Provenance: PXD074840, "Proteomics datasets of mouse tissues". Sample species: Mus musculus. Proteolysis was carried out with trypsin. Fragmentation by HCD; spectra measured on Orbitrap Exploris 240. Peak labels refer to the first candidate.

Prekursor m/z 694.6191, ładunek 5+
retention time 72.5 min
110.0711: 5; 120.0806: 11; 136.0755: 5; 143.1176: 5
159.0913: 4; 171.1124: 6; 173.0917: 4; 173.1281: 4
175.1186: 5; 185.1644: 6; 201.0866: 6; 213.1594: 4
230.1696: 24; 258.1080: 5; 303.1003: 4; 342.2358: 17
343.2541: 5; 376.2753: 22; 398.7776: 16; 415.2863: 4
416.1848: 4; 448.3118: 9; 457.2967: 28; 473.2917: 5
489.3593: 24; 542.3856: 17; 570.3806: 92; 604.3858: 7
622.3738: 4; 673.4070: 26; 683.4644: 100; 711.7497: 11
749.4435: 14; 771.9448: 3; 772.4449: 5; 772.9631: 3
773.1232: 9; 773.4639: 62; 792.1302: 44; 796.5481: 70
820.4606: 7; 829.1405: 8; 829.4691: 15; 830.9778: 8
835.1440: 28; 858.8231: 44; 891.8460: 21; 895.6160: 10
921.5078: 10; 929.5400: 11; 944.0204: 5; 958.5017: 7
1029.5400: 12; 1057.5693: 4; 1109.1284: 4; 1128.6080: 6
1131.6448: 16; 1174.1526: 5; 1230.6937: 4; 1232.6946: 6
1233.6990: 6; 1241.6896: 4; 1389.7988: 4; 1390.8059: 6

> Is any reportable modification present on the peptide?
Yes, the peptide is modified: a TMT 6/10/11-plex tag on the N-terminus, a TMT 6/10/11-plex tag on K13, deamidation on N14, a TMT 6/10/11-plex tag on K16 and a TMT 6/10/11-plex tag on K24.

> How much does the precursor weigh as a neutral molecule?
3468.059 Da, the result of (m/z minus 1.00728) times 5.

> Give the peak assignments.
- y1, 376.2753
- y2, 489.3593
- y3, 604.3858
- y5, 820.4606
- y6, 921.5078
- y8, 1131.6448
- y10++, 773.4639
- y11++, 830.9778
- y12+++, 673.4070
- y13+++, 711.7497
- y14+++, 749.4435
- y15+++, 773.1232
- y16+++, 792.1302
- y17+++, 835.1440
- y18+++, 858.8231
- y19+++, 891.8460
- y20+++, 929.5400
- b1, 343.2541
- b2, 457.2967
- b3, 570.3806
- b4, 683.4644
- b5, 796.5481
- b6, 895.6160
- a3, 542.3856
- internal VA-CO, 143.1176
- internal VA, 171.1124
- internal AE-CO, 173.0917
- internal IV-CO, 185.1644
- internal AE, 201.0866
- internal IV, 213.1594
- internal AEG, 258.1080
- internal GK(+229.16), 415.2863
- internal DK(+229.16), 473.2917
- tag ion, 230.1696

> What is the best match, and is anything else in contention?
1. (+229.16)-LNIIIVAEGAIDK(+229.16)N(+0.98)GK(+229.16)PITSEDIK(+229.16) (prob. 0.98)

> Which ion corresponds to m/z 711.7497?
The peak at m/z 711.7497 is y13+++: the last 13 residues (DKNGKPITSEDIK), charge 3+.